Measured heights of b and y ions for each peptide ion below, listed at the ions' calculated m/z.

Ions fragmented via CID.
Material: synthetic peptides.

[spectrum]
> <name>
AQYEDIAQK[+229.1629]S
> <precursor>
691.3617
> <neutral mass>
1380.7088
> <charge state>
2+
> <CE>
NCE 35
mass/charge	RelativeIntensity	label
363.166	2.00	b3
463.308	14.00	y2
492.209	3.00	b4
591.366	21.00	y3
607.236	3.00	b5
638.840	100.00	b9^2
655.843	2.00	y9^2
662.403	26.00	y4
720.320	11.00	b6
775.488	4.00	y5
791.357	8.00	b7
890.514	7.00	y6
919.416	7.00	b8
1019.557	4.00	y7
1182.620	5.00	y8

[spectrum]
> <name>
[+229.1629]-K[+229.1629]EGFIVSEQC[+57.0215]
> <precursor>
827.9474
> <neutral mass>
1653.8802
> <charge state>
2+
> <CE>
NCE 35
mass/charge	RelativeIntensity	label
307.107	4.00	y2
517.326	42.99	b5^2
523.182	5.00	y4
566.860	43.99	b6^2
587.428	8.00	b1
610.376	27.00	b7^2
622.250	4.00	y5
674.897	75.98	b8^2
716.471	15.00	b2
735.334	2.00	y6
738.927	100.00	b9^2
773.492	9.00	b3
920.561	17.00	b4
939.424	2.00	y8
1033.645	33.01	b5
1068.467	1.00	y9
1132.713	39.99	b6
1219.745	9.00	b7
1348.788	17.00	b8
1476.846	3.00	b9

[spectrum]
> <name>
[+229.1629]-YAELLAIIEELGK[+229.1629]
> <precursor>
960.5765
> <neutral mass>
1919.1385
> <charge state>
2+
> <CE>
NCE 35
mass/charge	RelativeIntensity	label
376.276	22.00	y1
393.234	11.00	b1
433.297	29.00	y2
464.271	14.00	b2
546.381	26.00	y3
593.313	49.00	b3
675.424	27.00	y4
706.397	58.01	b4
728.945	2.00	y11^2
764.463	3.00	y12^2
804.466	47.00	y5
819.481	71.00	b5
890.518	91.02	b6
917.551	100.00	y6
1003.603	64.01	b7
1030.635	52.98	y7
1101.672	64.99	y8
1116.687	29.00	b8
1214.756	36.01	y9
1245.729	21.00	b9
1327.840	24.00	y10
1374.772	21.00	b10
1456.882	15.00	y11
1487.856	16.00	b11
1527.920	22.00	y12
1544.877	11.00	b12

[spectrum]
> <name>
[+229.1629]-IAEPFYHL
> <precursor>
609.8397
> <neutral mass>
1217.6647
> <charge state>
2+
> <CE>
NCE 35
mass/charge	RelativeIntensity	label
269.161	18.01	y2
343.254	2.00	b1
414.291	3.00	b2
432.224	6.00	y3
543.334	27.00	b3
544.292	100.00	b7^2
579.293	5.00	y4
640.387	2.00	b4
676.345	14.00	y5
787.455	24.00	b5
876.425	2.00	y7
950.518	74.02	b6

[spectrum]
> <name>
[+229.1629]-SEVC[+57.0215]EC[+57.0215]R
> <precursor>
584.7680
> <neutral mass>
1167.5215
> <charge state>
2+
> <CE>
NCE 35
mass/charge	RelativeIntensity	label
175.119	4.00	y1
317.202	5.00	b1
335.150	83.01	y2
426.671	3.00	y6^2
446.245	22.00	b2
464.192	7.00	y3
545.313	27.00	b3
624.223	5.00	y4
705.344	23.00	b4
723.291	22.00	y5
834.386	100.00	b5
852.334	10.00	y6
994.417	23.00	b6